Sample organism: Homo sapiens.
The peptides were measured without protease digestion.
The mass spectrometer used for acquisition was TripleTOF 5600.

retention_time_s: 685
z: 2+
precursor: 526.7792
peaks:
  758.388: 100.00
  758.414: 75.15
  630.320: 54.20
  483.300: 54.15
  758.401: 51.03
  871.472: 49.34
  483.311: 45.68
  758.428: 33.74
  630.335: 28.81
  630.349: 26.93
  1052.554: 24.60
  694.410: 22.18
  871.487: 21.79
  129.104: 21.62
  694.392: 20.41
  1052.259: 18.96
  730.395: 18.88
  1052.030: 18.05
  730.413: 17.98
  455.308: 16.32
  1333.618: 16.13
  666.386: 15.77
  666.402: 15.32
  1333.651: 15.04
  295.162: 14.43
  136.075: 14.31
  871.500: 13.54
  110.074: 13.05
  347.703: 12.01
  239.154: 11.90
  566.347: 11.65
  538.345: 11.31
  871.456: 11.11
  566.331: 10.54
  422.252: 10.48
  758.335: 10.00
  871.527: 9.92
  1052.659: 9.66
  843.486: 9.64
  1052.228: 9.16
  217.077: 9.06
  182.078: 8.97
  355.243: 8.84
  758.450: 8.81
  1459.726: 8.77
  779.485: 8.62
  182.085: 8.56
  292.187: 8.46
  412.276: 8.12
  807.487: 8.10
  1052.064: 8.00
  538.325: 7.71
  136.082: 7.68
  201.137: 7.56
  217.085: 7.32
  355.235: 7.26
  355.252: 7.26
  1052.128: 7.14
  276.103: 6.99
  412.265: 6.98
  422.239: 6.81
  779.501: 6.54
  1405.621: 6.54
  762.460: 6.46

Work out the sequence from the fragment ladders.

A precursor at m/z 526.7792 with charge 2+ means a neutral mass of 1051.544 Da.

In the b series, reading runs from the N-terminus and begins at a proton (1.007):
b? 355.243: +354.236 = a stretch that the mass alone does not identify
b? 412.265: +57.022 = G
b? 483.300: +71.035 = A
b? 630.335: +147.035 = M(+15.99)
b? 758.401: +128.066 = Q
b? 871.487: +113.086 = L/I
Between the last b ion and the whole peptide (MH+ - H2O): 163.05 = Y

These singly charged ions give only part of the sequence: (354.236 Da)GAM[+15.9949]QLY. L is written for L/I.

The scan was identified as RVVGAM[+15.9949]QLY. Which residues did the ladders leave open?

354.236 = RVV (calculated 354.238)
The whole peptide comes to 1051.548 Da, against 1051.544 measured.

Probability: 99%
Peak annotations:
ion	m/z
b(5)	483.300
b(7)	758.401
b(6)	630.335
precursor	1052.554
b(8)	871.487
b(7)-CH4SO	694.392
a(7)	730.395
a(5)	455.308
y(2)	295.162
imm Y	136.075
b(2)-NH3	239.154
a(8)	843.486
y(1)	182.078
b(3)	355.243
b(4)	412.265